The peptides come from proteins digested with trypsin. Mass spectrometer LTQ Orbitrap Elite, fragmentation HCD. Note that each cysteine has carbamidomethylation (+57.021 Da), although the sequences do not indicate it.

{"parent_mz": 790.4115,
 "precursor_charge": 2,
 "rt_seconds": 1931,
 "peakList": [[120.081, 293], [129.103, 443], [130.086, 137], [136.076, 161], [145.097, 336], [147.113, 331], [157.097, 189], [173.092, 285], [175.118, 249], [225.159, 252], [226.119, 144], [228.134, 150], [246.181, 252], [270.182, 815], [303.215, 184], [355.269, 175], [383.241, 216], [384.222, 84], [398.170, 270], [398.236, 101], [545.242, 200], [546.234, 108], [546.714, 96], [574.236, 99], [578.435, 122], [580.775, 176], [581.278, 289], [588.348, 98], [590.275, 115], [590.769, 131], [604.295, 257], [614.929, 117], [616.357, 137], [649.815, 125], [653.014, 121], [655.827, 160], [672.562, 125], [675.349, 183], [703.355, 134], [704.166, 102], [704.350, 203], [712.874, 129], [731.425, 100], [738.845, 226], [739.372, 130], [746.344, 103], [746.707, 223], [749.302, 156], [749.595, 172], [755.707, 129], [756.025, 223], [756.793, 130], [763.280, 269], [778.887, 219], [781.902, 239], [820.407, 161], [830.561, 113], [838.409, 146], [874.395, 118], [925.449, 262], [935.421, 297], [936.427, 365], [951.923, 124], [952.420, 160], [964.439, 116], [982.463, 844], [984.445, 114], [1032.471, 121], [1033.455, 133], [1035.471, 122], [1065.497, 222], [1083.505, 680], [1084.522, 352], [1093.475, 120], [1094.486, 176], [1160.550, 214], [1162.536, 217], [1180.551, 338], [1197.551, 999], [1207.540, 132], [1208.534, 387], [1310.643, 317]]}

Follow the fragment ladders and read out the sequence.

Precursor (2+) at m/z 790.4115: neutral mass 1578.808 Da.

y ions read from the C-terminal end; the starting point is water plus a proton (19.018):
y1 147.113: +128.095 = K
y2 246.181: +99.068 = V
y3 383.241: +137.060 = H
y5 675.349: +292.108 = perhaps E + Y (order unknown)
y6 838.409: +163.060 = Y
y7 925.449: +87.040 = S
y8 982.463: +57.014 = G
y9 1083.505: +101.042 = T
y10 1197.551: +114.046 = N
y11 1310.643: +113.092 = L/I
Difference between MH+ and the last y ion: 269.17 = perhaps L/I + R (order unknown)

b series, read from the N-terminus, starting from a proton (1.007):
b? 157.097: +156.090 = perhaps R, or G + V (order unknown)
b? 270.182: +113.085 = L/I

Partial sequence: [156.090 Da]LLNTGSY[292.108 Da]HVK. L stands for leucine or isoleucine, which have the same mass.

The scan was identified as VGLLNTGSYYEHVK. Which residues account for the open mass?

156.090 Da is VG, whose residues add up to 156.090.
292.108 Da is YE, whose residues add up to 292.106.
Its calculated mass is 1578.804 Da, and the precursor gives 1578.808.

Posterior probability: 99%
Ions assigned: [(1197.551, "y10"), (982.463, "y8"), (270.182, "b3"), (1083.505, "y9"), (129.103, "a2"), (1180.551, "b11-NH3"), (147.113, "y1"), (1310.643, "y11"), (925.449, "y7"), (246.181, "y2"), (781.902, "parent-NH3++"), (1065.497, "y9-H2O"), (383.241, "y3"), (157.097, "b2"), (675.349, "y5"), (820.407, "y6-H2O"), (136.076, "imm Y"), (655.827, "y11++"), (228.134, "int(LN)"), (838.409, "y6"), (130.086, "y1-NH3"), (703.355, "y12-H2O++"), (590.769, "y10-NH3++"), (590.275, "y10-H2O++")]